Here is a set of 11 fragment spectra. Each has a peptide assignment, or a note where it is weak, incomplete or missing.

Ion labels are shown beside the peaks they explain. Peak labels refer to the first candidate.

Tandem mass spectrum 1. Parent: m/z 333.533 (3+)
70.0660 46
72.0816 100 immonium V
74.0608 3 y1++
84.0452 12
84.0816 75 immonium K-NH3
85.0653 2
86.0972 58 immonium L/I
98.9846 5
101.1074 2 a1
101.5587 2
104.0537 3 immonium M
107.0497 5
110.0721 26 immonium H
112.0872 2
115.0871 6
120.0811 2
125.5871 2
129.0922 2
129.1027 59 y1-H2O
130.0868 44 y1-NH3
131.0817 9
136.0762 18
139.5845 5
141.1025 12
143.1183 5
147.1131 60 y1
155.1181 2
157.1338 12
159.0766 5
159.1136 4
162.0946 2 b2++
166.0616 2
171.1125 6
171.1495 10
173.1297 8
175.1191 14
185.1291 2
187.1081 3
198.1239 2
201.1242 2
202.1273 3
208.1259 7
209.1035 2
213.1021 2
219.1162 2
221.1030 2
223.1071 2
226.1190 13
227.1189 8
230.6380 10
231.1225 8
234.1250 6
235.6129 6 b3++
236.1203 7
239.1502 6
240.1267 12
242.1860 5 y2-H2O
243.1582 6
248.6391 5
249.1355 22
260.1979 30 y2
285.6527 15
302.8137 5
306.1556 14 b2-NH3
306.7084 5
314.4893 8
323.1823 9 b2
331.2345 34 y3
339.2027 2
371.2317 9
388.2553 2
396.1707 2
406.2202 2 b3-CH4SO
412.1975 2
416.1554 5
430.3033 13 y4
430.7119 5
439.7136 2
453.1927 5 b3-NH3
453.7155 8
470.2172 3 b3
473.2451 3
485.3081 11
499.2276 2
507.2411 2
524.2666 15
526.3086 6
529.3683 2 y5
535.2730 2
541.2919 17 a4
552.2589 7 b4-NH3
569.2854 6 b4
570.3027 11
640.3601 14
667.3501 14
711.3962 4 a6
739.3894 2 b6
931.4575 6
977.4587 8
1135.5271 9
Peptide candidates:
- KH(cam)M(ox)VVALK, uncertain, 60%
- K(cam)HM(ox)VVALK, outside chance, 15%
Localization is not certain.

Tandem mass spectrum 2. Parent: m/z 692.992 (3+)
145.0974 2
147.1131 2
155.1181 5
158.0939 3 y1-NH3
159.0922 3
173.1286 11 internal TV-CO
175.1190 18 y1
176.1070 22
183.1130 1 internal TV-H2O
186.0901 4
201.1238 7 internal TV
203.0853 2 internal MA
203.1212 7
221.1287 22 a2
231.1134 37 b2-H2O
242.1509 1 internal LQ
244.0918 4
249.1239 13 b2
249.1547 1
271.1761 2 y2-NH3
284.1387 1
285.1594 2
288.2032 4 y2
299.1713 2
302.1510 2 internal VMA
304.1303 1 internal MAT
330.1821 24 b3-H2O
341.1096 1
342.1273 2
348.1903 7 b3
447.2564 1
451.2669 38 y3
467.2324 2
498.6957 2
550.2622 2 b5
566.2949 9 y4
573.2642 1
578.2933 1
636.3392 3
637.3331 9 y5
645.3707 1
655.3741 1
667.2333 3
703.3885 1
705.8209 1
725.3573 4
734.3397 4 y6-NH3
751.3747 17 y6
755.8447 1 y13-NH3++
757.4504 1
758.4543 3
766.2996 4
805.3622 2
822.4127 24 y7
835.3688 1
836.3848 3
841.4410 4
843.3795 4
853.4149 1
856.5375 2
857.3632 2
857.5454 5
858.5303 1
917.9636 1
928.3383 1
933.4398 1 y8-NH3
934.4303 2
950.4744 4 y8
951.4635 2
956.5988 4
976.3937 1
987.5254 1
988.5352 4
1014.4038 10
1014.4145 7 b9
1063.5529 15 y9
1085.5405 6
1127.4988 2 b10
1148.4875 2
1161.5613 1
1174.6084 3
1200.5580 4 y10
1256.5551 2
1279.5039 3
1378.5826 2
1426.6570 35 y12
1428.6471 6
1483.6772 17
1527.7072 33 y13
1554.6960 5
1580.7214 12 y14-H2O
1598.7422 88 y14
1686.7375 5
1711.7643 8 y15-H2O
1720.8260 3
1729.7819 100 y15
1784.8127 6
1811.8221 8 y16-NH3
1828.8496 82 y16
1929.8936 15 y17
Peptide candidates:
- FTVMATPEDLQANADYIR + a sodium ion in place of a proton (+21.982 Da) (site open), probable, 90%

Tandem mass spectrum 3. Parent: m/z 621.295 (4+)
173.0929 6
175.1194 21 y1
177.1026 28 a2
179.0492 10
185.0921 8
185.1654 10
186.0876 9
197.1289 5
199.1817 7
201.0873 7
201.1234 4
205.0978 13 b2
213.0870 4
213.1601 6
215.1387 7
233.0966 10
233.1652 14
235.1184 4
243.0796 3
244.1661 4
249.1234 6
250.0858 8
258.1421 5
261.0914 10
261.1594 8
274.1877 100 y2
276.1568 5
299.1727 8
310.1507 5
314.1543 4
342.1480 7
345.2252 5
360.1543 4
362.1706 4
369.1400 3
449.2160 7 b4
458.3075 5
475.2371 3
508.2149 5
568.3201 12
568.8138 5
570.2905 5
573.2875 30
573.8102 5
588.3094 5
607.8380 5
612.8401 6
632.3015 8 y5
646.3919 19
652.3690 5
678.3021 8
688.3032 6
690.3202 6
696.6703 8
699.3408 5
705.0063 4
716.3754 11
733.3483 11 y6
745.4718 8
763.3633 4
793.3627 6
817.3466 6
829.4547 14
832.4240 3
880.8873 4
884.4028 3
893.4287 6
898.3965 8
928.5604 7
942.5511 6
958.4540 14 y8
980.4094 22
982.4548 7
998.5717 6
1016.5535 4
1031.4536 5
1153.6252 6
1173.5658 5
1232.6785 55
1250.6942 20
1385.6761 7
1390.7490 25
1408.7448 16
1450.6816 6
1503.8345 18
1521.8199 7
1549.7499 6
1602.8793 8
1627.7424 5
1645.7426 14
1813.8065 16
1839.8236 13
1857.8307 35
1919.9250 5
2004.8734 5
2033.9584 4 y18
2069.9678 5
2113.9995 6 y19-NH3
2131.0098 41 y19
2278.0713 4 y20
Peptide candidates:
- GFFPDSGTLVHLSKPQTNEDVR with a calcium ion in place of two protons (+37.947 Da); the site is not settled, uncertain, 40%

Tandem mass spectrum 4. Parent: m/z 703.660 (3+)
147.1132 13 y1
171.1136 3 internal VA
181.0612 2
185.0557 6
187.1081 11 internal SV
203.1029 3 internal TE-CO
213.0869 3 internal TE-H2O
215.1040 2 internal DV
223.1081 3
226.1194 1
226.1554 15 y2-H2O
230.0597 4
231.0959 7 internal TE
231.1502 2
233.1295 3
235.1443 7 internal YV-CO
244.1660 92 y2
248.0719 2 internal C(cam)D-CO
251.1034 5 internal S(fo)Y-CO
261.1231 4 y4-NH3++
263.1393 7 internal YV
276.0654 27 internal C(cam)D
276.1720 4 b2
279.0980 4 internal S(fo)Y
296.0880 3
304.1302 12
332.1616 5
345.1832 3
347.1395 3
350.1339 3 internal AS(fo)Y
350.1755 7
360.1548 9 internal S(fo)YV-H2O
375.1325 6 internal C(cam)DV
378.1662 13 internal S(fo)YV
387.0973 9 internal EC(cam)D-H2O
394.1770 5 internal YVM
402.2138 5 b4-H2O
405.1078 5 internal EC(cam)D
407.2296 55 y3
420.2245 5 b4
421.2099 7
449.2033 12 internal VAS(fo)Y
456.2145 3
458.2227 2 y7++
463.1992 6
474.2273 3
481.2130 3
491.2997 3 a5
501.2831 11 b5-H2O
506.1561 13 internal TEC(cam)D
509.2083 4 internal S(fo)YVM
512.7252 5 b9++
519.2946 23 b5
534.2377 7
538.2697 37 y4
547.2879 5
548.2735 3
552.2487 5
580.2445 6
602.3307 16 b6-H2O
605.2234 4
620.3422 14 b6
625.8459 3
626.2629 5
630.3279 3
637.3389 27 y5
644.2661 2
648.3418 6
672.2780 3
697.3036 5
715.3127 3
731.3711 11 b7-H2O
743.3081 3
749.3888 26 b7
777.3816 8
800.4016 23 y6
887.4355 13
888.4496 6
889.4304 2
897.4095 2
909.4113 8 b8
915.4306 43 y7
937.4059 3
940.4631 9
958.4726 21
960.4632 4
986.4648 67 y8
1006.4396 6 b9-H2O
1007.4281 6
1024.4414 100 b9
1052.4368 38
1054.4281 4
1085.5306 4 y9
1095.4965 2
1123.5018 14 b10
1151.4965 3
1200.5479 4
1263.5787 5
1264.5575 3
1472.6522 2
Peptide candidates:
- KFGSVTEC(cam)DVAS(fo)YVMYPK, probable, 90%

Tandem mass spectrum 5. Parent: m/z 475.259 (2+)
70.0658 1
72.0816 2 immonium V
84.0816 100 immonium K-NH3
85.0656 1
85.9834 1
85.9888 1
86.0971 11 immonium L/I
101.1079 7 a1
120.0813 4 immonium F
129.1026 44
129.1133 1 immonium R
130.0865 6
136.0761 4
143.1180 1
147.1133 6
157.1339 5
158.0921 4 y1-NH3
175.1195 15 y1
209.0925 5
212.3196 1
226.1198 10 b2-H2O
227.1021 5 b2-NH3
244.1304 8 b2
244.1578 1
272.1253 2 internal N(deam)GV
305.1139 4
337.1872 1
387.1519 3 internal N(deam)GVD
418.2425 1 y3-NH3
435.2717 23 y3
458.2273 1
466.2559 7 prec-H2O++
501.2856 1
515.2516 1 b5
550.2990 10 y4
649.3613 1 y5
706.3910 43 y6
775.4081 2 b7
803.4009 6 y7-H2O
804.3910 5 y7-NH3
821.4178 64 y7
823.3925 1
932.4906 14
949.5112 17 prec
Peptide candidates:
- KN(deam)GVDIFR, secure, 99%

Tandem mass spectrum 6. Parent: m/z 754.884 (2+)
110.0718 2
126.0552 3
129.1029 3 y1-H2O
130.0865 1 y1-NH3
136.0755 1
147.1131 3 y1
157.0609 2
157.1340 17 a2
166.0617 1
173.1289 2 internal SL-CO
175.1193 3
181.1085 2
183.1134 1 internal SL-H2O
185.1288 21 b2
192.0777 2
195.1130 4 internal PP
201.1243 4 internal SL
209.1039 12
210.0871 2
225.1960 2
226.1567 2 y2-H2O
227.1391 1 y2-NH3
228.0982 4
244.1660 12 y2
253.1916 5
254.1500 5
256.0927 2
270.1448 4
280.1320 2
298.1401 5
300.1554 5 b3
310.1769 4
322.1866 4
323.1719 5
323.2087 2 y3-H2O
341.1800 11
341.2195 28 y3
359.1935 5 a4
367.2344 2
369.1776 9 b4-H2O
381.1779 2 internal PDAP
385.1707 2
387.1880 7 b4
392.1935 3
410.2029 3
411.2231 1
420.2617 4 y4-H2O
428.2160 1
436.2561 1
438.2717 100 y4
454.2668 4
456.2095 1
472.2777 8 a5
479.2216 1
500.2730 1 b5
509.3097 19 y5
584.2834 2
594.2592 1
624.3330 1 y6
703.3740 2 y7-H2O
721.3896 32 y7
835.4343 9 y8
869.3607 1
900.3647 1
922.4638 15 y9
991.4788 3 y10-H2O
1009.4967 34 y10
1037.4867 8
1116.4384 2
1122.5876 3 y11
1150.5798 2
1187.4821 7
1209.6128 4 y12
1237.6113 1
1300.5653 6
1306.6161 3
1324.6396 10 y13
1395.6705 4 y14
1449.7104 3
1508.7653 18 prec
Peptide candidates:
- IAS(fo)SLSSNPDAPPPK, uncertain, 55%
- IASS(fo)LSSNPDAPPPK, outside chance, 25%
- IASSLS(fo)SNPDAPPPK, outside chance, 10%
Localization is not certain.

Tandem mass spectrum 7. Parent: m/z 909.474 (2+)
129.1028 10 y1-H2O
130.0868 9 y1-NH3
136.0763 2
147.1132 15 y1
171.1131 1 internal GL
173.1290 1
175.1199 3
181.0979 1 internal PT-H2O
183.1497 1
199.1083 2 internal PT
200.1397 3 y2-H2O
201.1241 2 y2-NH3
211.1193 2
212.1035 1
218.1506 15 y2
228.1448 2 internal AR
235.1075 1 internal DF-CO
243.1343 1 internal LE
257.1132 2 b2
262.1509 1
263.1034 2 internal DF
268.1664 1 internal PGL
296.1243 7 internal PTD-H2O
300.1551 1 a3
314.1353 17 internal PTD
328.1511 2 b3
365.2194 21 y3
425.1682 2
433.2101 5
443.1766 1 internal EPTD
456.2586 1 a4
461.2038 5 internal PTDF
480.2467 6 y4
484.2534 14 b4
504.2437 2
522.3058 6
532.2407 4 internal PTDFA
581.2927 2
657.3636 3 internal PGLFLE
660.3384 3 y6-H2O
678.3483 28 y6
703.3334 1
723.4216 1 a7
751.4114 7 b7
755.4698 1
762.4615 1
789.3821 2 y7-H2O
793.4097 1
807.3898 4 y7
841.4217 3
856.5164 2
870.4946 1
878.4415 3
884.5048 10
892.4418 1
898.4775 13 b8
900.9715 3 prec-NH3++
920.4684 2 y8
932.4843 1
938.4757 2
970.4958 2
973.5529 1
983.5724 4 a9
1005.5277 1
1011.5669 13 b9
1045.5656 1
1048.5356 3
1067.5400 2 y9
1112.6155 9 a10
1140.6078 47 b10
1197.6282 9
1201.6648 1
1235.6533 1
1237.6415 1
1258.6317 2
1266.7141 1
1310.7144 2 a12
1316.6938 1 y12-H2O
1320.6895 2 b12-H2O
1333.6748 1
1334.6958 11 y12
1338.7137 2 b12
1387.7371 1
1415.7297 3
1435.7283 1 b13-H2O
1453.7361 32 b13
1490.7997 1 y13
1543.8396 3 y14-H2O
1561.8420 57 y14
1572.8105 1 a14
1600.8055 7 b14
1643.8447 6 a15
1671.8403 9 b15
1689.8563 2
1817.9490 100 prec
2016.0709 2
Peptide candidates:
- (fo)-LDARPGLFLEPTDFAK, probable, 85%

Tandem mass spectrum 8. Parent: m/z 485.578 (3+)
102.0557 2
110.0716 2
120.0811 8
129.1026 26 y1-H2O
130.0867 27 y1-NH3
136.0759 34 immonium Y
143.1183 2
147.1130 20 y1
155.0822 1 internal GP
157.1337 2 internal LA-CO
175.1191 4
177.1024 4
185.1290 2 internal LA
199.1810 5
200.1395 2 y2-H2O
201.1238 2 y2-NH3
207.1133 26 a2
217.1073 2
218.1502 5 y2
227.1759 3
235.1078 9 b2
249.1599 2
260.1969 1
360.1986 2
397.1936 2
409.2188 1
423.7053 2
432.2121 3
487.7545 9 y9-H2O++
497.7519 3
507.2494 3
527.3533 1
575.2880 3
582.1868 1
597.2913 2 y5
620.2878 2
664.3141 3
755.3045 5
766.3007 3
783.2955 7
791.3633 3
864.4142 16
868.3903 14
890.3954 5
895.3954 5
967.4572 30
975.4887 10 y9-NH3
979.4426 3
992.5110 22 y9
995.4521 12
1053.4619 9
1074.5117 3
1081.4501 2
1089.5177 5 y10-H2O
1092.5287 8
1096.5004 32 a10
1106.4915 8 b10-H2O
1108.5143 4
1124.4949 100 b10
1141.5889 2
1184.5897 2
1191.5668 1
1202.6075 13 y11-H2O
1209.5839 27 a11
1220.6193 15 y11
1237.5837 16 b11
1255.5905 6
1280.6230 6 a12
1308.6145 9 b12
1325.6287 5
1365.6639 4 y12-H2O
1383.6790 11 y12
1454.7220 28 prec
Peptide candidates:
- AYLDGPQIVELAK and a calcium ion in place of two protons (+37.947 Da), position not fixed by the fragments, probable, 90%

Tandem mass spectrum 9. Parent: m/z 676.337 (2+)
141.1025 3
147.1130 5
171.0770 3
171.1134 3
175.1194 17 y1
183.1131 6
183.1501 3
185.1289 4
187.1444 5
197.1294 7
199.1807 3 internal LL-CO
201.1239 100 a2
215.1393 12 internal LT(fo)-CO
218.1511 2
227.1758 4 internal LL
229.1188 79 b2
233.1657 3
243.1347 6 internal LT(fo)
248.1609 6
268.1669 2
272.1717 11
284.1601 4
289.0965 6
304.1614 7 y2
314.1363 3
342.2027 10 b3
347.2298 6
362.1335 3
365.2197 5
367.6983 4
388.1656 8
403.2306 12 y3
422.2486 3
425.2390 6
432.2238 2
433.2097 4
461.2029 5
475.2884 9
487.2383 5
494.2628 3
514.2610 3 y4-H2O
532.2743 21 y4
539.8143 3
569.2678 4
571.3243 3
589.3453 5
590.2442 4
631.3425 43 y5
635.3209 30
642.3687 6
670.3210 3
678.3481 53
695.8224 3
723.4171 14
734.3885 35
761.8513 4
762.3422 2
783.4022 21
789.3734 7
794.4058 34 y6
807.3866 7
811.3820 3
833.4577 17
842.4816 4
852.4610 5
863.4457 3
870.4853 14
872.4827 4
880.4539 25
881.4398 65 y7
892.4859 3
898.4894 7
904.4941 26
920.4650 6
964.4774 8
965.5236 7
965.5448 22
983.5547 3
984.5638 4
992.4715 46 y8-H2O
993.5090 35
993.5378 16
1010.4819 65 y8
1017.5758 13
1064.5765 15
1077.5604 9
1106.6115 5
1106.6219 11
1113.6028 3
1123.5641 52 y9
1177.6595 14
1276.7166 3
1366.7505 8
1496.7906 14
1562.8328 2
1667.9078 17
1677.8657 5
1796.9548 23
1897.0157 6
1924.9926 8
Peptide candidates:
- DLLT(fo)SYVEVER, probable, 85%

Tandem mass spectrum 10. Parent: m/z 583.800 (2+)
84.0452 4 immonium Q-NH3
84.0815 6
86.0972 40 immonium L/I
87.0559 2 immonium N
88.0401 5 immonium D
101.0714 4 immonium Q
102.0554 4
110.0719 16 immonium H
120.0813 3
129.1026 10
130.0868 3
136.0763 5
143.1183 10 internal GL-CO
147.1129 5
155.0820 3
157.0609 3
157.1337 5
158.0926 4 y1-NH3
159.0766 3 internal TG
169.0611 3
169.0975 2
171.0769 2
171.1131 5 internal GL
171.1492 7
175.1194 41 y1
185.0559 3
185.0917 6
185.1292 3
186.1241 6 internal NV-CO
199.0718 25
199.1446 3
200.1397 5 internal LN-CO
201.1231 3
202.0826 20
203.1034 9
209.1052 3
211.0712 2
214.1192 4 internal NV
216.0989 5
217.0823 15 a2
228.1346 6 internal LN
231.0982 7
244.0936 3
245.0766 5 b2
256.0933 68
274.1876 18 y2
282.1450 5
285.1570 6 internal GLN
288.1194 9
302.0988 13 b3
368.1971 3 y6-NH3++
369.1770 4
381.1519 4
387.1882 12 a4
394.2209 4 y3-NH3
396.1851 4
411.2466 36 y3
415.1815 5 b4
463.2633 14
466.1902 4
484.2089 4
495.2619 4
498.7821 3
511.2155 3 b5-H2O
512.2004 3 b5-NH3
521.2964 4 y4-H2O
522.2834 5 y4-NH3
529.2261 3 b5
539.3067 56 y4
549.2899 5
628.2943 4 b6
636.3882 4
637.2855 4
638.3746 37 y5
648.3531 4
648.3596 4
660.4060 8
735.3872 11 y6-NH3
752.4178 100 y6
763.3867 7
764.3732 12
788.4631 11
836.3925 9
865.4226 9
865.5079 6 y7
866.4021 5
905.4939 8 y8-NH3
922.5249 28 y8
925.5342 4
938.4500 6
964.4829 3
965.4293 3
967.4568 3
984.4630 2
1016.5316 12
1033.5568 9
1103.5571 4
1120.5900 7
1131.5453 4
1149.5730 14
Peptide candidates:
- (fo)-DTGLNVQHVR, favoured, 70%
- DT(fo)GLNVQHVR, outside chance, 20%
Localization is not certain.

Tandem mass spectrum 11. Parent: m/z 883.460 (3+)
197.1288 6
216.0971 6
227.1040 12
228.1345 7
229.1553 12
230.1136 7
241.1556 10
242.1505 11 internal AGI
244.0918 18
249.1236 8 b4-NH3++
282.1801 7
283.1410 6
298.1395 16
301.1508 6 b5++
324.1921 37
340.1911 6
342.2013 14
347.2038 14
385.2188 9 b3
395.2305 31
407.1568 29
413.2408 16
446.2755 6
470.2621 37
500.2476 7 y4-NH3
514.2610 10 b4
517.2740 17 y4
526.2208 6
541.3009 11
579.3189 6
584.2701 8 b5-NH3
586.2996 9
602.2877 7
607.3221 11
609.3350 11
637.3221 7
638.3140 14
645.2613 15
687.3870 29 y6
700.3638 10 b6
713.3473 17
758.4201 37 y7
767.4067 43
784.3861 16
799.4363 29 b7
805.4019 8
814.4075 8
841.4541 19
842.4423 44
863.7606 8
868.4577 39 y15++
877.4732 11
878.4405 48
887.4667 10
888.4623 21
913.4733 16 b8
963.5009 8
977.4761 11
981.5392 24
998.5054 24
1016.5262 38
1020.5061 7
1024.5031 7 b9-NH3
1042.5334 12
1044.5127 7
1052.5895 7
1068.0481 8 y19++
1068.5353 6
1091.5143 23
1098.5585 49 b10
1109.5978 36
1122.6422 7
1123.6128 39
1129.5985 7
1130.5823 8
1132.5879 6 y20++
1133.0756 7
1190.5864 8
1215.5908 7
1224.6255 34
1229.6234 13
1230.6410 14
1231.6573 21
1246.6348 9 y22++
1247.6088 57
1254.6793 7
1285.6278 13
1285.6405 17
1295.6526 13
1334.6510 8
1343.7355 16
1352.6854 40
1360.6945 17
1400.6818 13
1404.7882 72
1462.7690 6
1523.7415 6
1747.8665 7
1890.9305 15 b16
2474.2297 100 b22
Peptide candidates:
- RVEESVVNQGWITLQEAGINLDR and a sodium ion in place of a proton (+21.982 Da), position not fixed by the fragments, probable, 90%

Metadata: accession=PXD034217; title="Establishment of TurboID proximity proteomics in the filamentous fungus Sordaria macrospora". Source organism: Sordaria macrospora. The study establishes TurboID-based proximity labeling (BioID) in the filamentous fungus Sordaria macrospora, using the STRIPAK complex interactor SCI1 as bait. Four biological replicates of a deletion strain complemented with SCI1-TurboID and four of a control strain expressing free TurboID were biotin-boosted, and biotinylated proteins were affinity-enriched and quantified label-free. The protease used was trypsin. The instrument in this experiment was Q Exactive HF. Where isotope peaks gave a fragment's charge, it was converted to its singly charged m/z.